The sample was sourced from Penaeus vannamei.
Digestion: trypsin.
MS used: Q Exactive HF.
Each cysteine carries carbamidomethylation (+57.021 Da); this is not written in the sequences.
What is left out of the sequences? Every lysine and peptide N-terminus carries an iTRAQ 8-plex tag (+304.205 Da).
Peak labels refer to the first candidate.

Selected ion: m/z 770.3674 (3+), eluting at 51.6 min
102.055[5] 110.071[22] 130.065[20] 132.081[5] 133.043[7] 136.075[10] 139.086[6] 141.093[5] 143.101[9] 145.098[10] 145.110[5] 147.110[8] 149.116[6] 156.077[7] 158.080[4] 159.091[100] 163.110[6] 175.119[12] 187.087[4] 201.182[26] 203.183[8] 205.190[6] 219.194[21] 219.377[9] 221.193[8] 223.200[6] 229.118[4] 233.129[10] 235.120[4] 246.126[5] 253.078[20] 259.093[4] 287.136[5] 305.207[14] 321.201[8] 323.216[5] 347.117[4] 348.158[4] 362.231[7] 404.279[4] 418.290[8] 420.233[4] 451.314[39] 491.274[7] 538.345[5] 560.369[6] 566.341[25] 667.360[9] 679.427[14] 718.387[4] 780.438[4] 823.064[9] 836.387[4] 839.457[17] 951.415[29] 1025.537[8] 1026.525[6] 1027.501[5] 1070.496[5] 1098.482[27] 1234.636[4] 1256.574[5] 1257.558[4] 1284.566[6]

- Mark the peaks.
  102.06 Imm-E; 133.04 Imm-C(cam); 159.09 Imm-W; 229.12 internal-ID; 259.09 internal-EE; 347.12 internal-WC; 362.23 b1+; 420.23 y4++; 451.31 y1+; 491.27 b2+; 566.34 y2+; 679.43 y3+; 836.39 b5+; 839.46 y4+; 951.42 b6+; 1025.54 y5+; 1098.48 b7+; 1256.57 a8+; 1284.57 b8+

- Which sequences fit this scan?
  GESEEDFWWCIDK
Reliability: 0.99
Lower-ranked matches: none found

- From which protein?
  Adenosylhomocysteinase (C7M84_010894, A0A423T3K1), residues 144 to 156.

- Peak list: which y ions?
  y1, y2, y3, y4 and y5.

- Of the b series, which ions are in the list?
  b1, b2, b5, b6, b7 and b8.